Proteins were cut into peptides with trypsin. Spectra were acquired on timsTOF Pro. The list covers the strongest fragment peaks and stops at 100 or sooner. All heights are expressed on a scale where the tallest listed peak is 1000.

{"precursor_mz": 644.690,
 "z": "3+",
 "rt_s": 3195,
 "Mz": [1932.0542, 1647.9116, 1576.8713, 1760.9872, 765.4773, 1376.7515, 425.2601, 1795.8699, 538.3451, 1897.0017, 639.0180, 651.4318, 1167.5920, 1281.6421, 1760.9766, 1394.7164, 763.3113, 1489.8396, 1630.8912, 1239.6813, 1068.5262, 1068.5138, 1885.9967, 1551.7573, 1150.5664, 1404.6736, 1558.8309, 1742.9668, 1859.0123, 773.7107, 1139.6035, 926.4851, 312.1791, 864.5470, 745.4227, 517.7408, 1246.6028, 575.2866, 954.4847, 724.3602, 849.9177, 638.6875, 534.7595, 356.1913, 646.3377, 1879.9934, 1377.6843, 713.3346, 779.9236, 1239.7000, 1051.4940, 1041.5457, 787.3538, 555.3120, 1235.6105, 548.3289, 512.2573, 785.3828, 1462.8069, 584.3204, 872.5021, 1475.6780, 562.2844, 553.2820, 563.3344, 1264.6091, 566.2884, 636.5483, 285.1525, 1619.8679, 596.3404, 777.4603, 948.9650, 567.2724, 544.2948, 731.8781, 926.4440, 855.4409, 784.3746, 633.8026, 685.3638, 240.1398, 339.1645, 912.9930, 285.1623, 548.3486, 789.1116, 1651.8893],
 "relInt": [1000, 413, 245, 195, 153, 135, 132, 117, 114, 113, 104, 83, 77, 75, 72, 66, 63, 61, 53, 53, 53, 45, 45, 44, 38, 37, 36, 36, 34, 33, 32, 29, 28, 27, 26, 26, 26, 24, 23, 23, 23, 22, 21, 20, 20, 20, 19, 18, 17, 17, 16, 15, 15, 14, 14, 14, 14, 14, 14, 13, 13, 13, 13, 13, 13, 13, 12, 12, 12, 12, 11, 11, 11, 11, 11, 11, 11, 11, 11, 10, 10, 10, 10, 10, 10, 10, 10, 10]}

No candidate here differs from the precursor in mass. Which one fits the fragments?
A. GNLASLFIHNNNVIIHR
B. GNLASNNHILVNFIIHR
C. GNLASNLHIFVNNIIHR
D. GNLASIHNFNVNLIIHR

GNLASIHNFNVNLIIHR, candidate D. The b and y ion matches total 12 for A, 11 for B, 12 for C and 22 for D.

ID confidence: 0.99
Assignments: b3 (285.1525); y2 (312.1791); b4-NH3 (339.1645); b4 (356.1913); y3 (425.2601); b10^2 (534.7595); y4 (538.3451); y9^2 (563.3344); b11-H2O^2 (575.2866); prec-H2O^3 (638.6875); prec-NH3^3 (639.0180); y5 (651.4318); y12^2 (745.4227); y6 (765.4773); y13-H2O^2 (779.9236); y7 (864.5470); y15-NH3^2 (872.5021); a9 (926.4851); b9 (954.4847); b10-NH3 (1051.4940); b10 (1068.5262); a11 (1139.6035); b11-NH3 (1150.5664); b11 (1167.5920); y10 (1239.7000); b12-NH3 (1264.6091); b12 (1281.6421); y11 (1376.7515); b13-NH3 (1377.6843); b13 (1394.7164); y12 (1489.8396); y13-H2O (1558.8309); y13 (1576.8713); y14-NH3 (1630.8912); y14 (1647.9116); y15-H2O (1742.9668); y15 (1760.9872); prec (1932.0542)